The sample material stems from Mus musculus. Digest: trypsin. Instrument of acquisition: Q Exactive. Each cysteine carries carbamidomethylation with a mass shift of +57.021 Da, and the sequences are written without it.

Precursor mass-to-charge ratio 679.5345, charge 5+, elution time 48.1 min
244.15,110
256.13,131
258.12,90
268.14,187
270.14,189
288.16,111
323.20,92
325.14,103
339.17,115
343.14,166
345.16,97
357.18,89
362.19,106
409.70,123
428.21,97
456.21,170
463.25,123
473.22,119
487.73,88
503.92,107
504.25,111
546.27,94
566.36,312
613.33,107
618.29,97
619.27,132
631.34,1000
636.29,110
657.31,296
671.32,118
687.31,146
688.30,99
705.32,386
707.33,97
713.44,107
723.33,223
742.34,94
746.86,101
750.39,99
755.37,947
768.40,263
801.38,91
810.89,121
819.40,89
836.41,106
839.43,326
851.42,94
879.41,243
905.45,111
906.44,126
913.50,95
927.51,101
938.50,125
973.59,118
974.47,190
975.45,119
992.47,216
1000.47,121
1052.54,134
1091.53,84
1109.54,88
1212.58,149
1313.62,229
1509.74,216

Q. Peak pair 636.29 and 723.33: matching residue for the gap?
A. gap=87.04; residue=serine (S); residue mass=87.03

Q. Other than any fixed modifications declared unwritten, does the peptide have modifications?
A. No modification to report.

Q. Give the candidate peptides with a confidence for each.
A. QSSGLYSLSSVVSVTSSSQPVTCNVAHPATNTK [0.99]

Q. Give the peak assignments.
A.
m/z 270.14: internal-PAT
m/z 456.21: b5-NH3
m/z 463.25: y4
m/z 503.92: y14 3+
m/z 504.25: y14 3+ iso1
m/z 613.33: y6-H2O
m/z 618.29: b6-H2O
m/z 619.27: b6-NH3
m/z 631.34: y6
m/z 636.29: b6
m/z 657.31: y12 2+
m/z 671.32: internal-PVTCNV
m/z 705.32: b7-H2O
m/z 723.33: b7
m/z 746.86: y14-NH3 2+
m/z 750.39: y7-H2O
m/z 755.37: y14 2+
m/z 768.40: y7
m/z 810.89: y15-NH3 2+
m/z 819.40: y15 2+
m/z 836.41: b8
m/z 839.43: y8
m/z 906.44: y17 2+
m/z 938.50: y9
m/z 974.47: y28 3+
m/z 992.47: b10-H2O
m/z 1000.47: y19 2+
m/z 1052.54: y10
m/z 1091.53: b11-H2O
m/z 1109.54: b11
m/z 1212.58: y11
m/z 1313.62: y12
m/z 1509.74: y14

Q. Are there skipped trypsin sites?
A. None.

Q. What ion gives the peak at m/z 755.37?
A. m/z 755.37: y14 2+, the last 14 residues (PVTCNVAHPATNTK), charge 2+.

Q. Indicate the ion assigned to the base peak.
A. The identity of the m/z 631.34 peak is y6: the last 6 residues (PATNTK), charge 1+.

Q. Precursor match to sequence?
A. The calculated m/z equals 679.5376; accordingly, the error equals -4.6 ppm.